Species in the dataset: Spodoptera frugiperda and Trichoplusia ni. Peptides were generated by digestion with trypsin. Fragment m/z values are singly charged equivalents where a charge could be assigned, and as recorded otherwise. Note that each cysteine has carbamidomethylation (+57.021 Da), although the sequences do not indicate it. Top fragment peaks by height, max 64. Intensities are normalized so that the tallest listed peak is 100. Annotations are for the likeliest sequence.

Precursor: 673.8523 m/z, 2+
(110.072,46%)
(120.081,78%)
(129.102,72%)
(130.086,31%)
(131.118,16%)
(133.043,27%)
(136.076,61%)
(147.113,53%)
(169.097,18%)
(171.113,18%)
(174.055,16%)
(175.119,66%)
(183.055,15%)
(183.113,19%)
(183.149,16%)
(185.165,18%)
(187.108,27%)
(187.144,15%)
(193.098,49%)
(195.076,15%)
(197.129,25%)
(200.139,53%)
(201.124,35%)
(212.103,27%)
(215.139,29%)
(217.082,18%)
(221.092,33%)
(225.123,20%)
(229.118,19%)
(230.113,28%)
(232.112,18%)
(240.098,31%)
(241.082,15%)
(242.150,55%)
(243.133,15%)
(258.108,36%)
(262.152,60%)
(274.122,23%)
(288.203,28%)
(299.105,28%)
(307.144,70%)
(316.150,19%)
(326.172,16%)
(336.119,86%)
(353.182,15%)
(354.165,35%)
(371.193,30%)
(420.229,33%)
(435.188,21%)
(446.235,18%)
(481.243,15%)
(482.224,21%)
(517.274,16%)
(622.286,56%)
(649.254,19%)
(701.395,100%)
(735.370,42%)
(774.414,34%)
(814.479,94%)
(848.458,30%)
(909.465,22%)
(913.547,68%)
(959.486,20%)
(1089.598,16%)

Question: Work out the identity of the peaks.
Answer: y1 = 147.113, y2 = 307.144, y3 = 420.229, y5 = 622.286, y6 = 735.370, y7 = 848.458, y9 = 1089.598, b2 = 258.108, b3 = 371.193, y1-H2O = 129.102, y1-NH3 = 130.086, y8-NH3 = 959.486, b2-H2O = 240.098, b2-NH3 = 241.082, b3-H2O = 353.182, b3-NH3 = 354.165, b4-H2O = 481.243, b4-NH3 = 482.224, b8-H2O = 909.465, a2 = 230.113, internal ISD = 316.150, immonium C(cam) = 133.043

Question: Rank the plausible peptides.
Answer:
#1 QELQLISDLCK, probability 99%

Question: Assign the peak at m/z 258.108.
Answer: Assignment for m/z 258.108: b2, i.e. the first 2 residues (QE), charge 1+.